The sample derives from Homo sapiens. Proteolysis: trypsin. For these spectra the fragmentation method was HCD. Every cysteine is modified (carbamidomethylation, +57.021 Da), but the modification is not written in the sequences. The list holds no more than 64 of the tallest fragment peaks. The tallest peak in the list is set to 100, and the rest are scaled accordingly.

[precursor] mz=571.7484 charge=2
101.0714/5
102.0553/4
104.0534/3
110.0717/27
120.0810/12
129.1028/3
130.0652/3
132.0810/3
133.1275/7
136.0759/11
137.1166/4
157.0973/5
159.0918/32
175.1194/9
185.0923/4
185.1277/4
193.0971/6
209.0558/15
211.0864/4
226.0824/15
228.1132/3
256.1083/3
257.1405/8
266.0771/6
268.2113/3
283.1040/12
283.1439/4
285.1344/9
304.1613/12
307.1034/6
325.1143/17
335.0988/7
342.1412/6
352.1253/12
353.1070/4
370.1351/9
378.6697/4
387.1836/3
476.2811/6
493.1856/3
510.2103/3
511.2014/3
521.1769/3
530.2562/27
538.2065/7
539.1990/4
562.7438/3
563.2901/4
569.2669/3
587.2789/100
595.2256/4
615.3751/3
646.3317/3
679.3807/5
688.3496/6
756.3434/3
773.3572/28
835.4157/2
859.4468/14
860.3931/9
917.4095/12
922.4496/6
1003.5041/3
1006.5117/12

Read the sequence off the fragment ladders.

From precursor m/z 571.7484 and charge 2+, the neutral mass comes to 1141.482 Da.

y series, read from the C-terminus, starting from water plus a proton (19.018):
y1 175.1194: +156.1016 = R
y2 304.1613: +129.0419 = E
y4 530.2562: +226.0949 = a gap (could be E + P, in either order)
y5 587.2789: +57.0227 = G
y6 773.3572: +186.0783 = W
y7 860.3931: +87.0359 = S
y8 917.4095: +57.0164 = G
Taking the last y ion from MH+ leaves 225.08 = a gap that this step does not resolve

b ladder, read from the N-terminal end, beginning with a proton (1.007):
b? 226.0824: +225.0751 = a gap that this step does not resolve
b? 283.1040: +57.0216 = G
b? 370.1351: +87.0311 = S

What the steps support is (225.0751 Da)GSWG(226.0949 Da)ER; they leave the rest open.

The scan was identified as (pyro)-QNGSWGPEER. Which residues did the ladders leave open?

(pyro)-QN weighs 225.075, for the gap of 225.0751.
PE weighs 226.095, for the gap of 226.0949.
Peptide mass: 1141.479 Da (calculated).

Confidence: 0.99
What each peak is:
ion	m/z
y1 +R	175.1194
y2 +E	304.1613
y4 +PE	530.2562
y5 +G	587.2789
y6 +W	773.3572
y6++	387.1836
y7 +S	860.3931
y8 +G	917.4095
b2 +(pyro)-QN	226.0824
b3 +G	283.1040
b4 +S	370.1351
y5-H2O	569.2669
y5-H2O++	285.1344
y6-NH3++	378.6697
b2-NH3	209.0558
b3-NH3	266.0771
b4-H2O	352.1253
b4-NH3	353.1070
b5-H2O	538.2065
b6-H2O	595.2256
a4	342.1412
precursor-H2O++	562.7438
immonium Q	101.0714
immonium E	102.0553
immonium W	159.0918